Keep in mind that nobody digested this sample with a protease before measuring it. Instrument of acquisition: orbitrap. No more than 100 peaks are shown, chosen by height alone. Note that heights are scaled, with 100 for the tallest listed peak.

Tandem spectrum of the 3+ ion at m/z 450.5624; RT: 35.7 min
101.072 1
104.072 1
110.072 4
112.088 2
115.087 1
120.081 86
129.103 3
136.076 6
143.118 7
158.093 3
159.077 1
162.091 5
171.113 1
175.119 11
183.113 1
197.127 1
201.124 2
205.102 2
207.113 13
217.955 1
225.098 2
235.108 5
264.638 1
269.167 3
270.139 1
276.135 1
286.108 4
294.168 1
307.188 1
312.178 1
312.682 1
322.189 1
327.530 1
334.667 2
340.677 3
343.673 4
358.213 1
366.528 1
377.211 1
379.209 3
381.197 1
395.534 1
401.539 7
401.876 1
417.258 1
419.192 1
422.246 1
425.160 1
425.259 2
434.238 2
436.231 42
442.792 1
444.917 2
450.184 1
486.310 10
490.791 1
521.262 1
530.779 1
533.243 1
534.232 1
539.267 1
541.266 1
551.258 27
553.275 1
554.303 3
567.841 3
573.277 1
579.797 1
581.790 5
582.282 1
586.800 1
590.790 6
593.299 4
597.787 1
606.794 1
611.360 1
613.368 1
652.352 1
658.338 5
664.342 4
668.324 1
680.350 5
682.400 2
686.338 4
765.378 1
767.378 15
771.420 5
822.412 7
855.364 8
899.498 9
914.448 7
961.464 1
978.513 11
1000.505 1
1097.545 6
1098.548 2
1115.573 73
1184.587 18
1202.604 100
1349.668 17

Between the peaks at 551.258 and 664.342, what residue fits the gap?
Here the gap is 113.084, a match for leucine or isoleucine (L/I) with its residue mass of 113.084.

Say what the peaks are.
y1 at 175.119, y2 at 322.189, y3 at 379.209, y4 at 436.231, y5 at 551.258, y5++ at 276.135, y6 at 664.342, y8 at 822.412, y9 at 978.513, y10 at 1115.573, y11 at 1202.604, y11+++ at 401.539, b2 at 235.108, b4++ at 264.638, b6 at 686.338, b6++ at 343.673, b8 at 914.448, y1-NH3 at 158.093, y5-H2O at 533.243, y5-NH3 at 534.232, y11-H2O at 1184.587, b6-H2O at 668.324, b6-H2O++ at 334.667, a2 at 207.113, precursor at 1349.668, GT internal at 159.077, SH internal at 225.098, HR internal at 294.168, SHR internal at 381.197, immonium H at 110.072, immonium R-NH3 at 112.088, immonium F at 120.081, y11+++ 13C at 401.876

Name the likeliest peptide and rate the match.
{"FSHRGTLDGGFR": "very high, 99%"}